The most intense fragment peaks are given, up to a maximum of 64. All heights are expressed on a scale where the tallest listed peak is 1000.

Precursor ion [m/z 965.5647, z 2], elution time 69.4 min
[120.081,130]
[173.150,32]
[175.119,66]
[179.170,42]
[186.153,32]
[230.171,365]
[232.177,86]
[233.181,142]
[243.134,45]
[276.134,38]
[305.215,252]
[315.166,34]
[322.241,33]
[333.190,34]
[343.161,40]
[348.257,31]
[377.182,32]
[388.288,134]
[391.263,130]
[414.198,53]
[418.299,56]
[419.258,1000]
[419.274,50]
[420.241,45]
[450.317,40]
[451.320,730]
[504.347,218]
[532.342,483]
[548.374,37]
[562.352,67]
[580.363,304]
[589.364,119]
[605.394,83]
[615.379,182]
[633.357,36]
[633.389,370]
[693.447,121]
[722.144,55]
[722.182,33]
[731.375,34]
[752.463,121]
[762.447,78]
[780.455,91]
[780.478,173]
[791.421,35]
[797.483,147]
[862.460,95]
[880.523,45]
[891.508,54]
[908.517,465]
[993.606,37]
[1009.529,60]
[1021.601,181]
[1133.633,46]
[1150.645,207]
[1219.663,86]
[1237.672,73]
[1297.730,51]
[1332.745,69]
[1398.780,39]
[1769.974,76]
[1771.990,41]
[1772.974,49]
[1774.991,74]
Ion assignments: 120.081 -> imm(F); 243.134 -> internal LE; 276.134 -> internal FQ; 305.215 -> cleaved tag; 377.182 -> internal TFQ; 391.263 -> a(1); 419.258 -> b(1); 451.320 -> y(1); 504.347 -> a(2); 532.342 -> b(2); 562.352 -> y(2)-H2O; 580.363 -> y(2); 605.394 -> a(3); 615.379 -> b(3)-H2O; 633.389 -> b(3); 693.447 -> y(3); 752.463 -> a(4); 762.447 -> b(4)-H2O; 780.455 -> b(4); 780.478 -> y(4); 880.523 -> a(5); 891.508 -> y(5)-H2O; 908.517 -> b(5); 993.606 -> a(6); 1021.601 -> b(6); 1150.645 -> b(7); 1219.663 -> b(8)-H2O; 1237.672 -> b(8); 1297.730 -> y(8); 1332.745 -> b(9)-H2O; 1398.780 -> y(9)
Suggested sequence: [TMTpro]-NLTFQLESLEK[TMTpro] (high, 99%)
Mods: a TMTpro tag on the N-terminus and a TMTpro tag on K11 | Calculated monoisotopic mass: 1929.1068 Da | Backbone bonds with an ion: 10 of 10 | Taxon: Rattus norvegicus | Order taken from the database: none

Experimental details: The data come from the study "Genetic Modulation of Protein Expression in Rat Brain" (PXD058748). Source organism: Rattus norvegicus. Recorded for this sample: material: whole brain. Protein cleavage by trypsin. For these measurements the instrument was Orbitrap Fusion and fragmentation was done by HCD.